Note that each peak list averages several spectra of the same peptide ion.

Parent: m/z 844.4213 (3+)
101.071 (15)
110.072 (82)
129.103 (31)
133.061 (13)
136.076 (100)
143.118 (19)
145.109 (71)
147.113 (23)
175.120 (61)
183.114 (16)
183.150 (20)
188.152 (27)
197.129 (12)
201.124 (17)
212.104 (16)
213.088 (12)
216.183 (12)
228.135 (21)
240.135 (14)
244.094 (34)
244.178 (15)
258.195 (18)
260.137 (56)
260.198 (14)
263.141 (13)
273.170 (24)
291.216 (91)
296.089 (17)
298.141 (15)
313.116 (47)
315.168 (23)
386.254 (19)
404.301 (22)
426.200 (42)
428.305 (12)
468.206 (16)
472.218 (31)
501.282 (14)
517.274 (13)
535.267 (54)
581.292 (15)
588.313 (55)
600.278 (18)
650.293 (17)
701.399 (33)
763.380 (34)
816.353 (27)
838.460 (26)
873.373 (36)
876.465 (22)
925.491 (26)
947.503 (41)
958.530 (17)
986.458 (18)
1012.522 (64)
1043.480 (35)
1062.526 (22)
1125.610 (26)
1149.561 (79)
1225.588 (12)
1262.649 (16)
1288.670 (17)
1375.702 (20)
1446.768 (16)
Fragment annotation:
- y1 +R, 175.120
- y4 +NVE, 517.274
- y5 +A, 588.313
- y6 +I, 701.399
- y7 +H, 838.460
- y8 +S, 925.491
- y9 +S, 1012.522
- y10 +L, 1125.610
- y11 +Y, 1288.670
- y12 +S, 1375.702
- b1 +(itraq4)-D, 260.137
- b3 +PD, 472.218
- b4 +Q, 600.278
- b6 +TD, 816.353
- b7 +G, 873.373
- b8 +L, 986.458
- b9 +G, 1043.480
- b11-H2O, 1225.588
- internal-LS-H2O, 183.114
- internal-LS, 201.124
- internal-PD, 213.088
- internal-GLG, 228.135
- internal-DQ, 244.094
- imm Q, 101.071
- imm H, 110.072
- imm Y, 136.076
- whole tag, 145.109
Peptide candidates:
- (itraq4)-DPDQTDGLGLSYLSSHIANVER: 99%
PTMs: an iTRAQ 4-plex tag on the N-terminus
Elemental formula: C105[13C]3H171N30[15N]O39
Theoretical neutral mass: 2530.2421 Da
Cleavages seen: 17 of 21

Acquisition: The sample was taken from Plasmodium falciparum. Dissociation method: HCD.